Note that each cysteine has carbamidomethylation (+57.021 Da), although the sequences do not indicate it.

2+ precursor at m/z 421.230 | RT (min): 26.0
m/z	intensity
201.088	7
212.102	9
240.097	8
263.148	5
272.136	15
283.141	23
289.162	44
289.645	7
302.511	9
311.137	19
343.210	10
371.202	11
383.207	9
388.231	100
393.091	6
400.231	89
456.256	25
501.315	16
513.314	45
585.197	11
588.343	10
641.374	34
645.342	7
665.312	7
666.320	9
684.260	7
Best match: EAGALGPAR
Probability: 99%
Mods: none
Calculated monoisotopic mass: 840.4454 Da
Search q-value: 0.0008
Protein match: Receptor-type tyrosine-protein phosphatase S (PTPRS, Q13332)
Protein positions: 971-979
Neutral mass: 840.445 Da
Peak assignments:
- y3, 343.210
- y4, 400.231
- y5, 513.314
- y7, 641.374
- b2, 201.088
- y4-NH3, 383.207
- b3-H2O, 240.097
- b4-H2O, 311.137

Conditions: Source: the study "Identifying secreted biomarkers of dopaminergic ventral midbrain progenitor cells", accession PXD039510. The sample originates from Homo sapiens. The sample: method: label-free LC-MS/MS, Q Exactive HF-X. The protease used was trypsin. Precursors were fragmented using HCD.